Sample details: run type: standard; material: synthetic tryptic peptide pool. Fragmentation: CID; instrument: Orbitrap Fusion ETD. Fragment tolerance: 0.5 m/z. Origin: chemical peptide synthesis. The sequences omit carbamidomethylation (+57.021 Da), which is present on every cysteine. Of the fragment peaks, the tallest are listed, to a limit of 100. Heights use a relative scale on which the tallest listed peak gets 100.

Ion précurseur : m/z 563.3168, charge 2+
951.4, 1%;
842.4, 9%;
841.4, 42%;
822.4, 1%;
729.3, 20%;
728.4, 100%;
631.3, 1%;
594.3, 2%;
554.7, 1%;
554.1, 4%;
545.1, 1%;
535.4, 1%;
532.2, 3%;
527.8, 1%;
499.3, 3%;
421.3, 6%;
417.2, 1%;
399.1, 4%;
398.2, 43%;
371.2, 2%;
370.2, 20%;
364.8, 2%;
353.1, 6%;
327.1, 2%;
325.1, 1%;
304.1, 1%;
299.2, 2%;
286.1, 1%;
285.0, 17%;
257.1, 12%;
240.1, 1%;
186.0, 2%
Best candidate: AGGVLPVDLER (prob. 0.99)
Mods: none | Formula: C49H84N14O16 | Calculated mass: 1124.6190 Da | Intensity explained: 90% | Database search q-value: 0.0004 | Termini: one end was not made by the enzyme
Assignments:
186.0: b3
257.1: a4
285.0: b4
304.1: y2
370.2: a5
398.2: b5
417.2: y3
421.3: y7^2
499.3: y9^2
532.2: y4
594.3: b7
728.4: y6
729.3: y6+i
822.4: b9
841.4: y7
842.4: y7+i